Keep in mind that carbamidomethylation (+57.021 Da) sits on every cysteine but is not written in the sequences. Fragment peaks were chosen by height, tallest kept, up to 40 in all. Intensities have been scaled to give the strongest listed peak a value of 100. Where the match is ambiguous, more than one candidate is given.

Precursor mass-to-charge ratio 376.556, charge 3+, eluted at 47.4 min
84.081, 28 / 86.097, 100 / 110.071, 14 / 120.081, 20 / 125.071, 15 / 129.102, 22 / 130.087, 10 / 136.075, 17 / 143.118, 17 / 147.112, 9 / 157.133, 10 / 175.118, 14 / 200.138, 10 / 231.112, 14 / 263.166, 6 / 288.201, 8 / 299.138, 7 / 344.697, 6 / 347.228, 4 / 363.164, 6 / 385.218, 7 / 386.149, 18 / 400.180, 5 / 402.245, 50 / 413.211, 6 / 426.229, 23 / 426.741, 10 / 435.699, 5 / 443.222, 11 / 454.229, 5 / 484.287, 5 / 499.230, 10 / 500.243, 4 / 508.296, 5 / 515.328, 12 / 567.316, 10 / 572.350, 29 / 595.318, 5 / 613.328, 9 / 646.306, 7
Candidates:
1. AKGGELGINIR (confident, 99%)
Matched intensity: 53% | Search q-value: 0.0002 | Source protein: Dipeptidase PepV (BATR1942_12795, A0ABN3ZEQ4) | Protein positions: 339-349 | Organism: Bacillus atrophaeus | Measured neutral mass: 1126.646 Da
Fragment assignments:
84.081  K-NH3 immonium
86.097  L/I immonium
120.081  b(3)-H2O 2+
175.118  y(1)
200.138  b(2)
288.201  y(2)
385.218  y(3)-NH3
402.245  y(3)
443.222  b(5)
515.328  y(4)
572.350  y(5)
595.318  b(7)-H2O
613.328  b(7)

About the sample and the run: The origin of the sample is Bacillus atrophaeus ATCC 9372. Experimental condition: strain: ATCC 9372; material: spores; extract: SDS-PAGE single band, trypsin digest. Proteolytic enzyme: trypsin. The instrument in this experiment was Q Exactive HF.